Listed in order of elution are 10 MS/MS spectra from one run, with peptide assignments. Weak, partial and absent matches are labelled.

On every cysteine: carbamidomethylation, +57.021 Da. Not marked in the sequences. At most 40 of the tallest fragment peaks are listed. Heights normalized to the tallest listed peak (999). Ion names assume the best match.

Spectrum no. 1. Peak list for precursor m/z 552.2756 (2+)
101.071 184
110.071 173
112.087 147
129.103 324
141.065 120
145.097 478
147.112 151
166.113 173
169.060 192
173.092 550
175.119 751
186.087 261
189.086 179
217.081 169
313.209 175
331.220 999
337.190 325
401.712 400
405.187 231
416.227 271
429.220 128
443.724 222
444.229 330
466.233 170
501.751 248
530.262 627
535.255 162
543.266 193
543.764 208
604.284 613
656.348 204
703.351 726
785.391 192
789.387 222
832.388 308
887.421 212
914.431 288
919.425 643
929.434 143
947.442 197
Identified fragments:
m/z 175.119: y1+
m/z 331.220: y2+
m/z 337.190: y5++
m/z 401.712: y6++
m/z 466.233: y7++
m/z 501.751: y8++
m/z 173.092: b2+
m/z 929.434: b8+
m/z 313.209: y2-H2O+
m/z 429.220: y3-NH3+
m/z 656.348: y5-NH3+
m/z 785.391: y6-NH3+
m/z 914.431: y7-NH3+
m/z 145.097: a2+
m/z 543.266: p-H2O++
m/z 543.764: p-NH3++
m/z 112.087: imm R-NH3
Ranked matches: {"TAEENLDRR": 0.95}
Monoisotopic mass: 1102.5367 Da
Precursor neutral mass: 1102.537 Da

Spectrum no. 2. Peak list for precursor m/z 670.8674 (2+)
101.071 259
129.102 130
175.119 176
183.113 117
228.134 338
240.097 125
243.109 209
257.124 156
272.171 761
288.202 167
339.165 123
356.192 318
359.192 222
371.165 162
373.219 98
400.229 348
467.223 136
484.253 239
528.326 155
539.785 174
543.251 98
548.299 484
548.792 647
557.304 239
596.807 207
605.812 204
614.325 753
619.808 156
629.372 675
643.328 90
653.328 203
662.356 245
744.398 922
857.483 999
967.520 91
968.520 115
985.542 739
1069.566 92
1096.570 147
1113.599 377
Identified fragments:
m/z 175.119: y1+
m/z 272.171: y2+
m/z 400.229: y3+
m/z 528.326: y4+
m/z 629.372: y5+
m/z 744.398: y6+
m/z 857.483: y7+
m/z 985.542: y8+
m/z 1113.599: y9+
m/z 557.304: y9++
m/z 614.325: y10++
m/z 228.134: b2+
m/z 356.192: b3+
m/z 484.253: b4+
m/z 1069.566: b9+
m/z 968.520: y8-NH3+
m/z 1096.570: y9-NH3+
m/z 548.299: y9-H2O++
m/z 548.792: y9-NH3++
m/z 605.812: y10-NH3++
m/z 339.165: b3-NH3+
m/z 467.223: b4-NH3+
m/z 662.356: p-NH3++
m/z 243.109: int(NQ)
m/z 257.124: int(QQ)
m/z 371.165: int(NQQ)
m/z 101.071: imm Q
Ranked matches: {"INQQLDTKQPR": 0.99}
Monoisotopic mass: 1339.7208 Da
Precursor neutral mass: 1339.720 Da

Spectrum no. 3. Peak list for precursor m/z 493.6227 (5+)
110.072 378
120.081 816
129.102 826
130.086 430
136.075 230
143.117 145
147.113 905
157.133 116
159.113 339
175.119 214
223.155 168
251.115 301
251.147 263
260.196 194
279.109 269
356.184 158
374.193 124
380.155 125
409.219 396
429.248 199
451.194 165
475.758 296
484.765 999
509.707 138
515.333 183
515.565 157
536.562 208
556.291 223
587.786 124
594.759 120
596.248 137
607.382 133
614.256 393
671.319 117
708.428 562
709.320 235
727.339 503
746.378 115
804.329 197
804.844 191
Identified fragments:
m/z 147.113: y1+
m/z 804.329: y14++
m/z 536.562: y14+++
m/z 251.147: b2+
m/z 409.219: b4+
m/z 556.291: b5+
m/z 671.319: b6+
m/z 129.102: y1-H2O+
m/z 130.086: y1-NH3+
m/z 223.155: a2+
m/z 110.072: imm H
m/z 120.081: imm F
Ranked matches: {"HITGFDSVDDESKHSGHM(+15.99)FSSK": 0.90}
Monoisotopic mass: 2463.0761 Da
Precursor neutral mass: 2463.077 Da

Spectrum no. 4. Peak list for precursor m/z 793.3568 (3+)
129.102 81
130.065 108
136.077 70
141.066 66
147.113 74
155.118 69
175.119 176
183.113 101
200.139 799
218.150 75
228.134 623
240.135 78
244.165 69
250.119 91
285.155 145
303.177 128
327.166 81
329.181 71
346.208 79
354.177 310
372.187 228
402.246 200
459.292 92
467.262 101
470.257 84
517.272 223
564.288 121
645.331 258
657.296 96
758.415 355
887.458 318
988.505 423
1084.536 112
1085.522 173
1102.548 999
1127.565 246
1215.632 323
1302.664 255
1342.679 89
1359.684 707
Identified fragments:
m/z 147.113: y1+
m/z 218.150: y2+
m/z 346.208: y3+
m/z 459.292: y4+
m/z 1127.565: y10+
m/z 564.288: y10++
m/z 657.296: b5+
m/z 129.102: y1-H2O+
m/z 200.139: y2-H2O+
m/z 329.181: y3-NH3+
m/z 250.119: a2+
m/z 136.077: imm Y
Ranked matches: {"NYLHEWTCM(+15.99)PDQNDVIQAK": 0.90}
Monoisotopic mass: 2377.0467 Da
Precursor neutral mass: 2377.049 Da

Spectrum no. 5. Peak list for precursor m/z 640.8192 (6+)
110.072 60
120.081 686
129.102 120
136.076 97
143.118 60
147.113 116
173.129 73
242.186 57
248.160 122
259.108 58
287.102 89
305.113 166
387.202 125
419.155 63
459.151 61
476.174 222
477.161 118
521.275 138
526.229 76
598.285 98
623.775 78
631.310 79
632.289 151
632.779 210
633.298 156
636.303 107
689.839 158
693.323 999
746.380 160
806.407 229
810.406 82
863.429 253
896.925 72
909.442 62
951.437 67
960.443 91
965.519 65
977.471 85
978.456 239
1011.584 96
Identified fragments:
m/z 951.437: y7+
m/z 896.925: y14++
m/z 598.285: y14+++
m/z 631.310: y15+++
m/z 633.298: b11++
m/z 689.839: b12++
m/z 746.380: b13++
m/z 810.406: b14++
m/z 909.442: b16-H2O++
m/z 110.072: imm H
m/z 120.081: imm F
m/z 136.076: imm Y
Ranked matches: {"SNIDRLEGDHQLLQESLVFDNKHTVYSM(+15.99)EHIR": 0.60}
Precursor neutral mass: 3838.872 Da

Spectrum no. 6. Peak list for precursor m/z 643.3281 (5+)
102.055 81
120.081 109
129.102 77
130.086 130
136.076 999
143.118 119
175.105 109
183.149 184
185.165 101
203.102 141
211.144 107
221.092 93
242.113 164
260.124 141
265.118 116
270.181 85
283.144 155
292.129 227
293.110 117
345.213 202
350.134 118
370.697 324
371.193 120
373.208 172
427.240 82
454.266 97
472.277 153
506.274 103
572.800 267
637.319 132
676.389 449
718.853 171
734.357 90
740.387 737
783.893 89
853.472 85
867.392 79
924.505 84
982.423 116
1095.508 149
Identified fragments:
m/z 506.274: y4+
m/z 740.387: y6+
m/z 370.697: y6++
m/z 853.472: y7+
m/z 427.240: y7++
m/z 924.505: y8+
m/z 572.800: y10++
m/z 637.319: y11++
m/z 718.853: y12++
m/z 203.102: b2+
m/z 260.124: b3+
m/z 373.208: b4+
m/z 472.277: b5+
m/z 734.357: b15++
m/z 783.893: b16++
m/z 676.389: y6-CH4SO+
m/z 242.113: b3-H2O+
m/z 454.266: b5-H2O+
m/z 175.105: a2+
m/z 345.213: a4+
m/z 183.149: int(PI-CO)
m/z 211.144: int(PI)
m/z 221.092: int(GY)
m/z 270.181: int(GIV)
m/z 292.129: int(GYA)
m/z 350.134: int(YEG)
m/z 102.055: imm E
m/z 136.076: imm Y
Ranked matches: {"TTGIVLDSGDGVTHNVPIYEGYALPHAIM(+15.99)R": 0.90}
Monoisotopic mass: 3211.5972 Da
Precursor neutral mass: 3211.604 Da

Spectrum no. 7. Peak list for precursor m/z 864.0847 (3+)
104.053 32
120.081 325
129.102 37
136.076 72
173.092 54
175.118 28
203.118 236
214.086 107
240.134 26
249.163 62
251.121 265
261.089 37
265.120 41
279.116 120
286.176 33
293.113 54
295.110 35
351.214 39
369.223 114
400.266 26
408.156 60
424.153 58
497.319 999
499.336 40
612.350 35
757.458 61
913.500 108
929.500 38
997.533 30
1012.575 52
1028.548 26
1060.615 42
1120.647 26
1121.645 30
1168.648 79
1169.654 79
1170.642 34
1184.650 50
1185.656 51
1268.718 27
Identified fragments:
m/z 400.266: y3+
m/z 497.319: y4+
m/z 249.163: y4++
m/z 612.350: y5+
m/z 913.500: y8+
m/z 1012.575: y9+
m/z 1168.648: y11+
m/z 279.116: b2+
m/z 408.156: b3+
m/z 129.102: y1-H2O+
m/z 251.121: a2+
m/z 261.089: int(ME)
m/z 265.120: int(EY-CO)
m/z 293.113: int(EY)
m/z 351.214: int(PPR)
m/z 424.153: int(MEY)
m/z 104.053: imm M
m/z 120.081: imm F
m/z 136.076: imm Y
m/z 1169.654: y11+ 13C
Ranked matches: {"FMEYEM(+15.99)DLTFVGVVGMLDPPRK": 0.60, "FM(+15.99)EYEMDLTFVGVVGMLDPPRK": 0.15, "FMEYEMDLTFVGVVGM(+15.99)LDPPRK": 0.10}
Localization is not certain.
Precursor neutral mass: 2589.232 Da

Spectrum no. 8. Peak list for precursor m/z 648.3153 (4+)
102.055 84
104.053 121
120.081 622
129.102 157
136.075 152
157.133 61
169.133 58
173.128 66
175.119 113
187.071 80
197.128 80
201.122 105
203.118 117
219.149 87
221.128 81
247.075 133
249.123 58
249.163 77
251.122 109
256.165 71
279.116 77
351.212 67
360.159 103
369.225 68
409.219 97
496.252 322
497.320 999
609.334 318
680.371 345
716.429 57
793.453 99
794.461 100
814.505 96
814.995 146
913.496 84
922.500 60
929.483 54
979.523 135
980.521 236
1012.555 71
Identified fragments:
m/z 497.320: y4+
m/z 249.163: y4++
m/z 913.496: y8+
m/z 1012.555: y9+
m/z 279.116: b2+
m/z 129.102: y1-H2O+
m/z 251.122: a2+
m/z 256.165: int(VGV)
m/z 351.212: int(PPR)
m/z 102.055: imm E
m/z 104.053: imm M
m/z 120.081: imm F
m/z 136.075: imm Y
Ranked matches: {"FMEYEM(+15.99)DLTFVGVVGMLDPPRK": 0.50, "FMEYEMDLTFVGVVGM(+15.99)LDPPRK": 0.10}
Localization is not certain.
Precursor neutral mass: 2589.232 Da
Looks chimeric with: MDLMSALSLGELALSFSR (3+, m/z 647.67): y1+ 175.119, b2+ 247.075, b3+ 360.159, y3+ 409.219, y4+ 496.252, y5+ 609.334, y6+ 680.371, y7+ 793.453, y8+ 922.500, y9+ 979.523

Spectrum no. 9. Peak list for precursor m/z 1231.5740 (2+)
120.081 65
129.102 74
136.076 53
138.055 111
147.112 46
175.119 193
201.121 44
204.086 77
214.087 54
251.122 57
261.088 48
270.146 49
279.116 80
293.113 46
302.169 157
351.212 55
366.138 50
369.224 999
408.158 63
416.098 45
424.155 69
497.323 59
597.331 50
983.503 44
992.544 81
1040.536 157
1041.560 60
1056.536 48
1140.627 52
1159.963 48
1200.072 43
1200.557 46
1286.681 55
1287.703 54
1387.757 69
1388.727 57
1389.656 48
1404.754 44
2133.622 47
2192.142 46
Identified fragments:
m/z 175.119: y1+
m/z 369.224: y3+
m/z 597.331: y5+
m/z 1040.536: y10+
m/z 1286.681: y12+
m/z 1387.757: y13+
m/z 279.116: b2+
m/z 408.158: b3+
m/z 351.212: y3-H2O+
m/z 251.122: a2+
m/z 261.088: int(ME)
m/z 293.113: int(EY)
m/z 424.155: int(MEY)
m/z 120.081: imm F
m/z 136.076: imm Y
Ranked matches: {"FMEYEM(+15.99)DLTFVGVVGMLDPPR": 0.90}
Monoisotopic mass: 2461.1368 Da
Precursor neutral mass: 2461.133 Da

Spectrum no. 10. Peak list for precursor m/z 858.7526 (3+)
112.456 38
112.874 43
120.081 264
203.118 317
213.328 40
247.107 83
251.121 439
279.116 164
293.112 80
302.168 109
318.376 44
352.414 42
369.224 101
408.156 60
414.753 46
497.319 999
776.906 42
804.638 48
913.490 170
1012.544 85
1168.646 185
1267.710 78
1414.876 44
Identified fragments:
m/z 497.319: y4+
m/z 913.490: y8+
m/z 1012.544: y9+
m/z 1168.646: y11+
m/z 1267.710: y12+
m/z 279.116: b2+
m/z 408.156: b3+
m/z 251.121: a2+
m/z 293.112: int(EY)
m/z 120.081: imm F
Ranked matches: {"FMEYEMDLTFVGVVGMLDPPRK": 0.90}
Monoisotopic mass: 2573.2368 Da
Precursor neutral mass: 2573.236 Da

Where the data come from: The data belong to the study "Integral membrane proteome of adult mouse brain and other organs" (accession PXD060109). The sample was taken from Mus musculus. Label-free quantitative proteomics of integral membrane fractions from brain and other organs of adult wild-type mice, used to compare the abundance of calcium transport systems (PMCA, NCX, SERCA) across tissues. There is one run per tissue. Cleavage enzyme: trypsin.